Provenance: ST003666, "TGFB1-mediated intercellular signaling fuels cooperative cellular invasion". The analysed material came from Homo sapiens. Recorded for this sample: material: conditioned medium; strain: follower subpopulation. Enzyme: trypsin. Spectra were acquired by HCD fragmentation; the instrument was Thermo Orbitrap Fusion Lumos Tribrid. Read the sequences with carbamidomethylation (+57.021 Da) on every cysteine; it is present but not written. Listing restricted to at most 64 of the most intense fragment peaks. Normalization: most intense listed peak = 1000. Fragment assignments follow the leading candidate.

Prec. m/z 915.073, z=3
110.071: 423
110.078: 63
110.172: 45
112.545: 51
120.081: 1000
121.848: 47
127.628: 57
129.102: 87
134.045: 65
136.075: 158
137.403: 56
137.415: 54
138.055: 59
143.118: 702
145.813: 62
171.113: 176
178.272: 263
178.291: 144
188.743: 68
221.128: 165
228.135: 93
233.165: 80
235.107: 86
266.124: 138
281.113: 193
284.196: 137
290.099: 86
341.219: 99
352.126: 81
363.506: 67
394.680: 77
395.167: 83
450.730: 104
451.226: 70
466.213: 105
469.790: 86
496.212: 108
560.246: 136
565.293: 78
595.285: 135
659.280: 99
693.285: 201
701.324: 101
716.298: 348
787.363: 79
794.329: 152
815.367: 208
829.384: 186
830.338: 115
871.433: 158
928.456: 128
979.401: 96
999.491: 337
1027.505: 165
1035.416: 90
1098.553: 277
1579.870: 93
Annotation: [(110.071, "imm. H"), (120.081, "imm. F"), (134.045, "y1"), (136.075, "imm. Y"), (143.118, "a2"), (171.113, "b2"), (228.135, "int QV"), (266.124, "int HQ"), (281.113, "y2"), (284.196, "b3"), (290.099, "int SSD"), (341.219, "b4"), (395.167, "int EHQ"), (496.212, "int TEHQ"), (693.285, "y6"), (794.329, "y7"), (871.433, "b8"), (999.491, "b9"), (1098.553, "b10")]
Candidates: {"GILGYTEHQVVSSDFNSDTHSSTFD": "90%"}
Monoisotopic mass: 2742.2045 Da | Bond coverage: 10 of 24 | Protein's organism: Homo sapiens | Measured neutral mass: 2742.197 Da | Specificity: one end was not made by the enzyme